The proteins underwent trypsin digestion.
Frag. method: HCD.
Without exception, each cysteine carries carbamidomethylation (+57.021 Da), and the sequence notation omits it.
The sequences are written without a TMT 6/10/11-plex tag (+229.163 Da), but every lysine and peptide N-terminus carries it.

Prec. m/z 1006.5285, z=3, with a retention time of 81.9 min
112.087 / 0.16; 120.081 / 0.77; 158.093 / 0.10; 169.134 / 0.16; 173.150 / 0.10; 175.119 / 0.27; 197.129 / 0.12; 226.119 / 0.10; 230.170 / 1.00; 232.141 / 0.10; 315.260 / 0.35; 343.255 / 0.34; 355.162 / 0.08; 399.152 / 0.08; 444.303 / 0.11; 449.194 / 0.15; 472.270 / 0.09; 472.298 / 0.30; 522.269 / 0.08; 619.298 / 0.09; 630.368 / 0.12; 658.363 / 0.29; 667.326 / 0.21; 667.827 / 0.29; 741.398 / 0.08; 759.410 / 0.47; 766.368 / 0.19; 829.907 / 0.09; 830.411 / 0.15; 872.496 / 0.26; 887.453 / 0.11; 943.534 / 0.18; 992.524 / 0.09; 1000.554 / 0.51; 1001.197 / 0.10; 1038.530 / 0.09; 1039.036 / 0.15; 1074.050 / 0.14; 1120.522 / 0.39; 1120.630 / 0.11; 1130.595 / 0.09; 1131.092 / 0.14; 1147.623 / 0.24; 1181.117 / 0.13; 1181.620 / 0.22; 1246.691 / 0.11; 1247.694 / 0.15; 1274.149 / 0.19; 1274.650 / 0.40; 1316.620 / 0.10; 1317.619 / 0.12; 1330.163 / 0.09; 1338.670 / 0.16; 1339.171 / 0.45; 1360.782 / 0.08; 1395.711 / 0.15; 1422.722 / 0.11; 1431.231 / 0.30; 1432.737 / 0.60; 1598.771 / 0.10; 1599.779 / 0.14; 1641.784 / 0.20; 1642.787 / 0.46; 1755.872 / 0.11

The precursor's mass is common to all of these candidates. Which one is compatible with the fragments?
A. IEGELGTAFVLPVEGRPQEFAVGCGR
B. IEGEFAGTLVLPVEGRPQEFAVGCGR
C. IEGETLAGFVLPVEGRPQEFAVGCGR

Candidate C: IEGETLAGFVLPVEGRPQEFAVGCGR. Matched b and y ions by option: 14 for A, 14 for B and 17 for C.

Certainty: 99%
Fragment annotation: 112.087 -> imm. R-NH3, 120.081 -> imm. F, 158.093 -> y1-NH3, 169.134 -> internal PV-CO, 175.119 -> y1, 197.129 -> internal PV, 226.119 -> internal PQ, 230.170 -> tag ion, 232.141 -> y2, 315.260 -> a1, 343.255 -> b1, 355.162 -> internal PQE, 444.303 -> a2, 449.194 -> y4, 472.298 -> b2, 619.298 -> y6, 630.368 -> a4, 658.363 -> b4, 667.326 -> y12++, 667.827 -> y12++ iso1, 741.398 -> b5-H2O, 759.410 -> b5, 766.368 -> y7, 829.907 -> y15++, 830.411 -> y15++ iso1, 872.496 -> b6, 943.534 -> b7, 1000.554 -> b8, 1120.522 -> y10, 1147.623 -> b9, 1246.691 -> b10, 1247.694 -> b10 iso1, 1316.620 -> y12-NH3, 1317.619 -> y12-NH3 iso1, 1641.784 -> y15-NH3